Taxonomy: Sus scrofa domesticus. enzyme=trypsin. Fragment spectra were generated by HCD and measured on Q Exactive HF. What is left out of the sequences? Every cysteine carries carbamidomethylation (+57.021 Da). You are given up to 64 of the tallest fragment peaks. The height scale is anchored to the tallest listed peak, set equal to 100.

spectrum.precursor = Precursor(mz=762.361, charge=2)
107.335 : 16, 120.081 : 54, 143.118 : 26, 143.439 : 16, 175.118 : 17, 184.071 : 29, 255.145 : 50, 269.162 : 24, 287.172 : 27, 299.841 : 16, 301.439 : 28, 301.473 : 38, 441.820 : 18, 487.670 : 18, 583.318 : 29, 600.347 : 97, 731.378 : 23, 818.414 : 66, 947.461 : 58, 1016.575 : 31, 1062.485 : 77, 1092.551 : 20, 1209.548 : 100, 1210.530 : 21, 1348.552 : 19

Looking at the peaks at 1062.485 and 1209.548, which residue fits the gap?
A gap of 147.063 fits phenylalanine (F), residue mass 147.068.

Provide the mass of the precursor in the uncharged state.
Neutral mass: 1522.707 Da; formula: (m/z − 1.00728) × 2.

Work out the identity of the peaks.
y1 +R (175.12), y5 (600.35), y6 +M (731.38), y7 +S (818.41), y8 +E (947.46), y9 +D (1062.49), y10 +F (1209.55), y5-NH3 (583.32), b3-H2O (184.07), imm F (120.08)

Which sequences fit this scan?
GSGIFDESMPVQTR
Match confidence: confident
Not ruled out: n/a

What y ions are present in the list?
y1, y5, y6, y7, y8, y9 and y10.

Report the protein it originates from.
Uncharacterized protein (A0A8D0N4G7), residues 72 to 85 (other genes whose proteins hold it: 13).

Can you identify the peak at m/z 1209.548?
m/z 1209.548 corresponds to y10, i.e. the last 10 residues (FDESMPVQTR), charge 1+.

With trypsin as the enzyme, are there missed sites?
Zero missed sites.